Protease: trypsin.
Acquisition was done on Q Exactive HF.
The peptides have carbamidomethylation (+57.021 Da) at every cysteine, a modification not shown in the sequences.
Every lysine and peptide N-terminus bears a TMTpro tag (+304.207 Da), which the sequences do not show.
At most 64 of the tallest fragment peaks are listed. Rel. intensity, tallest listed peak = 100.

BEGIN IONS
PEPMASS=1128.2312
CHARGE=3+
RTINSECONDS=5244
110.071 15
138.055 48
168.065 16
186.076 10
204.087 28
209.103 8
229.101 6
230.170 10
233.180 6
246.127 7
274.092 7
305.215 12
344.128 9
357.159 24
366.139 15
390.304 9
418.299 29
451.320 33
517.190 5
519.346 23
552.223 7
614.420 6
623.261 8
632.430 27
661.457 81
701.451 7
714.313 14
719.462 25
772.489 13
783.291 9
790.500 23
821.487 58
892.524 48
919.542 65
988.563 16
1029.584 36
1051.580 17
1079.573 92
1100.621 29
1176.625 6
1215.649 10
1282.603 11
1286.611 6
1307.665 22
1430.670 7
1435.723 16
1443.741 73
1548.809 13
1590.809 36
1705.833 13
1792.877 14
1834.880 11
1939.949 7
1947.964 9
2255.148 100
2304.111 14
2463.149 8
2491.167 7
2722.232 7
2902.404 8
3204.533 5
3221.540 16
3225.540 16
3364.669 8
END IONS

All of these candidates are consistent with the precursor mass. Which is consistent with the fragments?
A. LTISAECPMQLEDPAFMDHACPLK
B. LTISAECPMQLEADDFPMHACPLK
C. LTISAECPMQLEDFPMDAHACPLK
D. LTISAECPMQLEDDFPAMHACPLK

Option C, LTISAECPMQLEDFPMDAHACPLK. Matching b and y ions: 24 for A, 22 for B, 28 for C and 24 for D.

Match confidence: secure, 99%
Interpreted peaks: 1079.573 (b(7)+); 661.457 (y(3)+); 1443.741 (y(10)+); 919.542 (b(6)+); 821.487 (y(4)+); 892.524 (y(5)+); 1590.809 (y(11)+); 1029.584 (y(6)+); 451.320 (y(1)+); 418.299 (b(1)+); 1100.621 (y(7)+); 632.430 (b(3)+); 719.462 (b(4)+); 357.159 (PMQ internal); 519.346 (b(2)+); 790.500 (b(5)+); 1307.665 (b(9)+); 1051.580 (a(7)+); 1435.723 (b(10)+); 110.071 (immonium H); 714.313 (PMQLED internal); 1792.877 (b(13)+); 2304.111 (y(17)+); 1705.833 (y(12)+); 772.489 (b(5)-H2O+); 1548.809 (b(11)+); 305.215 (cleaved tag); 1834.880 (y(13)+); 1215.649 (y(8)+); 1947.964 (y(14)+); 344.128 (PMD internal); 390.304 (a(1)+); 623.261 (PMDAHA internal); 209.103 (AH internal); 552.223 (PMDAH internal); 701.451 (b(4)-H2O+); 1939.949 (b(14)+); 2722.232 (b(21)+); 2491.167 (b(19)+); 1176.625 (b(8)+); 229.101 (PM internal); 614.420 (b(3)-H2O+); 517.190 (CPMQ internal)